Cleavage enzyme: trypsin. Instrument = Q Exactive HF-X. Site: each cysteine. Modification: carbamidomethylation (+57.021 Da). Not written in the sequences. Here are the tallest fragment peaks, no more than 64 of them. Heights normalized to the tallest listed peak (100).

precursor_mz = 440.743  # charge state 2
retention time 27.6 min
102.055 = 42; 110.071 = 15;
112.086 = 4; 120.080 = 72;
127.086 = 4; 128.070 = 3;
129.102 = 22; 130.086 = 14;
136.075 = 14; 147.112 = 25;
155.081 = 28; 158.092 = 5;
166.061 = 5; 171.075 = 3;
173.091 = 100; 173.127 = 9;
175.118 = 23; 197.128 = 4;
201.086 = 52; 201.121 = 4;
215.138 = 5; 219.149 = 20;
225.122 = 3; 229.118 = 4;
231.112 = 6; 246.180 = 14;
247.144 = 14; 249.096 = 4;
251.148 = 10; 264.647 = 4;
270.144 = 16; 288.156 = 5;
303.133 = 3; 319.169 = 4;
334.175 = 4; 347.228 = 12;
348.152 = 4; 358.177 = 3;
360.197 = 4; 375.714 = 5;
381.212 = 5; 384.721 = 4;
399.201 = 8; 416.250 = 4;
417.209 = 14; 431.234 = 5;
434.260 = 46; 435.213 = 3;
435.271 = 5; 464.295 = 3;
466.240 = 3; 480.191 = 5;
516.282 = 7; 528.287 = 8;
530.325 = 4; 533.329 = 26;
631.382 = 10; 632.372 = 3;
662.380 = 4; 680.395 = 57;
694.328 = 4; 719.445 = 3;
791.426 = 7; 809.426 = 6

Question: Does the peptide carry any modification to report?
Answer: Yes. Modification entry: deamidation on Q2.

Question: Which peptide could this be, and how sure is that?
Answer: AQ(deam)FVSTVK
Confidence: 99%

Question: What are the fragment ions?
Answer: Imm-F = 120.080; y1-18 = 129.102; y1-17 = 130.086; y1 = 147.112; a2 = 173.091; TV-28 internal = 173.127; b2 = 201.086; TV internal = 201.121; FV-28 internal = 219.149; y2 = 246.180; FV internal = 247.144; VST-18 internal = 270.144; VST internal = 288.156; FVS internal = 334.175; y3 = 347.228; b3 = 348.152; y4-18 = 416.250; y4 = 434.260; y5 = 533.329; y6-18 = 662.380; y6 = 680.395; y7-18 = 791.426

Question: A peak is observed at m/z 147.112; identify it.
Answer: m/z 147.112 is y1: the last residue (K), charge 1+.

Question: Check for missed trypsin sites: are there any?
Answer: It has none.

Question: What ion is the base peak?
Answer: It is a2 at m/z 173.091: the first 2 residues (AQ), charge 1+, minus CO.

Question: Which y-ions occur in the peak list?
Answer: y1, y2, y3, y4, y5 and y6.